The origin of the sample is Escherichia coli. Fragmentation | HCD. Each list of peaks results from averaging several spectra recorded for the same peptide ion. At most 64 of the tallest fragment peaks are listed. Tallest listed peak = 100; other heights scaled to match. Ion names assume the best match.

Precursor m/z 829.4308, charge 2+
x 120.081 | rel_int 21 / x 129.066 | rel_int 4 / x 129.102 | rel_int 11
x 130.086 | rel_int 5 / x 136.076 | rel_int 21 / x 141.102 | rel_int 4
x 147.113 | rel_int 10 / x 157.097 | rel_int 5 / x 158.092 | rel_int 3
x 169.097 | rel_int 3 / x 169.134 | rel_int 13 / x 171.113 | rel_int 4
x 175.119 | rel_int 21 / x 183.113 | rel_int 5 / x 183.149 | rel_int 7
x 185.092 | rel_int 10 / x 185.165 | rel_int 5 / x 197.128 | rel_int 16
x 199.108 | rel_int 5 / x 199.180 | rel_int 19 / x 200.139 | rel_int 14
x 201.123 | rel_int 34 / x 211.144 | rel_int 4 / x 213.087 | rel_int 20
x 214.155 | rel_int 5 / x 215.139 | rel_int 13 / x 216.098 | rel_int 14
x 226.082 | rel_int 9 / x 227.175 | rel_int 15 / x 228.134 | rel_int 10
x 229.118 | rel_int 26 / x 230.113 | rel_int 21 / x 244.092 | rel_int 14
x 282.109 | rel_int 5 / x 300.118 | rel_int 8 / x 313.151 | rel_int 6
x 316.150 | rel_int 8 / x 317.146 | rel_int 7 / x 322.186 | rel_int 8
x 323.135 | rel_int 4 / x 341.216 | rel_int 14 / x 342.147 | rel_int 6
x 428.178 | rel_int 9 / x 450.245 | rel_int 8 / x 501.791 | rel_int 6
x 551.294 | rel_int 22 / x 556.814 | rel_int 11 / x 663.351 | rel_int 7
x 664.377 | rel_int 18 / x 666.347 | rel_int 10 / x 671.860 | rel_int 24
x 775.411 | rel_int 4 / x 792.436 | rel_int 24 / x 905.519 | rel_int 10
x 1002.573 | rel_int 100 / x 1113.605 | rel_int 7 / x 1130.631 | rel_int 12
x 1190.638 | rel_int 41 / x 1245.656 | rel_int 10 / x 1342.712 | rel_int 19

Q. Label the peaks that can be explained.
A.
175.119  y1
322.186  y2
450.245  y3
551.294  y4
664.377  y5
792.436  y6
905.519  y7
1002.573  y8
501.791  y8^2+
1130.631  y9
1245.656  y10
1342.712  y11
671.860  y11^2+
229.118  b2
316.150  b3
158.092  y1-NH3
775.411  y6-NH3
1113.605  y9-NH3
556.814  y9-H2O^2+
663.351  y11-NH3^2+
201.123  a2
157.097  internal-SP-CO
183.149  internal-PI-CO
185.092  internal-SP
197.128  internal-LT-H2O
211.144  internal-PI
213.087  internal-PD
215.139  internal-LT
216.098  internal-DQ-CO
230.113  internal-TQ
244.092  internal-DQ
282.109  internal-SPD-H2O
300.118  internal-SPD
428.178  internal-SPDQ
120.081  Imm-F

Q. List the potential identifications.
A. {"DLSPDQPIQLTQFR": "near certain, 99%"}

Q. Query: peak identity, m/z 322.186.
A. mz=322.186; ion=y2; description=the last 2 residues (FR), charge 1+